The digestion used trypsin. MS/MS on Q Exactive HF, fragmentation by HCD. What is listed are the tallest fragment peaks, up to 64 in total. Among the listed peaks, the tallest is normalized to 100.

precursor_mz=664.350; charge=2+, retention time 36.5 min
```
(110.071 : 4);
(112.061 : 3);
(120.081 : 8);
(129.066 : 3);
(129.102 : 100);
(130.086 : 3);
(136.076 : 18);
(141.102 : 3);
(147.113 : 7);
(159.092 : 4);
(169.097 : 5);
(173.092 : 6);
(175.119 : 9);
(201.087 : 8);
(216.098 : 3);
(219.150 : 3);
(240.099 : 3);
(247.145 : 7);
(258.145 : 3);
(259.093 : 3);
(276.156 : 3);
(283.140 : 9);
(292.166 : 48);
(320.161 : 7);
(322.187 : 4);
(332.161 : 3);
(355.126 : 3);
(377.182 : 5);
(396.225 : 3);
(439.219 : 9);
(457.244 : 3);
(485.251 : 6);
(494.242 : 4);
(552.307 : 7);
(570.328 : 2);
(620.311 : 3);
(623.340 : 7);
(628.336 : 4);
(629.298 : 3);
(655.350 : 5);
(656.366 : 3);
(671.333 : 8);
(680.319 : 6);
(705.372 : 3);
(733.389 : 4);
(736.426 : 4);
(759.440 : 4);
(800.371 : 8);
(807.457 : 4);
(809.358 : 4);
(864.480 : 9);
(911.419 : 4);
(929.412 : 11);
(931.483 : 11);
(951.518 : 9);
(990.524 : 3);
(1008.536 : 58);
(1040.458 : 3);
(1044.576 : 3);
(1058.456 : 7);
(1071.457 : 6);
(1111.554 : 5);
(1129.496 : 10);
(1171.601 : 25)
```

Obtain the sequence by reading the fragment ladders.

Precursor neutral mass is 1326.685 Da (m/z 664.350, charge state 2+).

y ladder from the C-terminus, baseline water + proton = 19.018:
y1 147.113: +128.095 = K
y2 276.156: +129.043 = E
y3 439.219: +163.063 = Y
y4 552.307: +113.088 = L/I
y5 623.340: +71.033 = A
y6 736.426: +113.086 = L/I
y7 807.457: +71.031 = A
y8 864.480: +57.023 = G
y9 951.518: +87.038 = S
y10 1008.536: +57.018 = G
y11 1171.601: +163.065 = Y
MH+ exceeds the last y ion by 156.09, corresponding to V with the terminal +57.02

The b series goes from the N-terminus, and its starting value is a proton (1.007):
b2 320.161: +319.154 = possibly R + Y (order not shown)
b3 377.182: +57.021 = G

Match = [Carbamidomethyl]-VYGSGALALYEK, mass (calc.) = 1326.682 Da. The steps do not tell L from I, so the letters chosen there are not shown by the ladders.

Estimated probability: 0.85
Explained peaks: 129.066 -> internal GA, 129.102 -> a1, 130.086 -> y1-NH3, 136.076 -> Y immonium, 147.113 -> y1, 216.098 -> internal SGA, 258.145 -> y2-H2O, 276.156 -> y2, 292.166 -> a2, 320.161 -> b2, 377.182 -> b3, 439.219 -> y3, 552.307 -> y4, 623.340 -> y5, 655.350 -> precursor-H2O++, 736.426 -> y6, 807.457 -> y7, 864.480 -> y8, 951.518 -> y9, 990.524 -> y10-H2O, 1008.536 -> y10, 1171.601 -> y11